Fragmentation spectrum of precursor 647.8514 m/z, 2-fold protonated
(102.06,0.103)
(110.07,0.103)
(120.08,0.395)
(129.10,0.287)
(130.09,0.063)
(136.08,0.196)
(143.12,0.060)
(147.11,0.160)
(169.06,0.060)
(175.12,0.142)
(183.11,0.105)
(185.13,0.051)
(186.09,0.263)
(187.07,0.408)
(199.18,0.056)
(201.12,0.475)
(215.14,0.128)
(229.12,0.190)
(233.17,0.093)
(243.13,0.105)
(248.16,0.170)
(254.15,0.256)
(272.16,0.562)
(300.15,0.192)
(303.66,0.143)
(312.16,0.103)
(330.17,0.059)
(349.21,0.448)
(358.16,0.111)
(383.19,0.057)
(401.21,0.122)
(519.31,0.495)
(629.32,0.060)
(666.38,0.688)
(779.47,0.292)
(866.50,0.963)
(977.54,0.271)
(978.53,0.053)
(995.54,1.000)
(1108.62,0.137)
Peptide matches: {"AN[+0.9840]LESLFGLTTK": "fairly high"}
Monoisotopic mass: 1293.6816 Da | Cleavages seen: 9 of 11 | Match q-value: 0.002 | Observed mass: 1293.688 Da | Residues whose order the peaks leave open: A1-N2, G8-L9
Fragment assignments: E immonium = 102.06 | F immonium = 120.08 | y1-H2O = 129.10 | y1-NH3 = 130.09 | y1 = 147.11 | b2-H2O = 169.06 | int SL-H2O = 183.11 | b2 = 187.07 | int SL = 201.12 | int LT = 215.14 | int N[+0.9840]L = 229.12 | int LE = 243.13 | y2 = 248.16 | a3 = 272.16 | b3 = 300.15 | int LES-H2O = 312.16 | int LES = 330.17 | y3 = 349.21 | int N[+0.9840]LE = 358.16 | y5 = 519.31 | b6 = 629.32 | y6 = 666.38 | y7 = 779.47 | y8 = 866.50 | y9-H2O = 977.54 | y9 = 995.54 | y10 = 1108.62

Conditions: This one is from Burkholderia sp. H5.7(2011). Conditions of this sample: strain: SRS-46; genome: SAMN08567954; material: cells; treatment: uranyl nitrate; dose: 1000 µM uranium; time: 1 day; medium: 4 M medium with 0.04% yeast extract. Digested with trypsin. Run on Q Exactive.